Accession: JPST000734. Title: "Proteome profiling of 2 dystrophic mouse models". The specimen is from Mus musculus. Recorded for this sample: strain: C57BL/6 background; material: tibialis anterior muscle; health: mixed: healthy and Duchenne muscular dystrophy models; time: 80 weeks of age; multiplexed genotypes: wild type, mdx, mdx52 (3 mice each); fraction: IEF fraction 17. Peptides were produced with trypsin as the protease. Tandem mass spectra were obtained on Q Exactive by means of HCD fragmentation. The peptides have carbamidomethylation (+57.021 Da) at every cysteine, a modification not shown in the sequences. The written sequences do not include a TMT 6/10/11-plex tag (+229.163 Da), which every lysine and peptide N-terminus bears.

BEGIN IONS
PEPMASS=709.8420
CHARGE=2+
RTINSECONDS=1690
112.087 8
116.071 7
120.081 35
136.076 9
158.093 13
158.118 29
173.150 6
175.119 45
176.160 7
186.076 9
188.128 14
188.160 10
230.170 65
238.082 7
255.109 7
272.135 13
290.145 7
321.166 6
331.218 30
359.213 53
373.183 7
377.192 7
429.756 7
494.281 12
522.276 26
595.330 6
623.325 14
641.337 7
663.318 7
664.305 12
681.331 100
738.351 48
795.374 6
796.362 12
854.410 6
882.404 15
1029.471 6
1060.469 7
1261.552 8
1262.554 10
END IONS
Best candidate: EYTDGSFTNR, confident, 99%
Modifications: only the fixed ones
Formula: C58[13C]4H92N15[15N]O22
Precursor error: +1.3 ppm
Matched intensity: 79%
Species: Mus musculus
Neutral mass: 1417.669 Da
Order taken from the database: T8-N9
Marked peaks: y6 at 681.331, tag ion at 230.170, b1 at 359.213, b4 at 738.351, y1 at 175.119, F immonium at 120.081, a1 at 331.218, b2 at 522.276, b6 at 882.404, b3 at 623.325, y1-NH3 at 158.093, y2-NH3 at 272.135, y6-NH3 at 664.305, a2 at 494.281, y7 at 796.362, Y immonium at 136.076, R-NH3 immonium at 112.087, y6-H2O at 663.318, y9 at 1060.469, y3-NH3 at 373.183, a3 at 595.330, a6 at 854.410, b5 at 795.374, b7 at 1029.471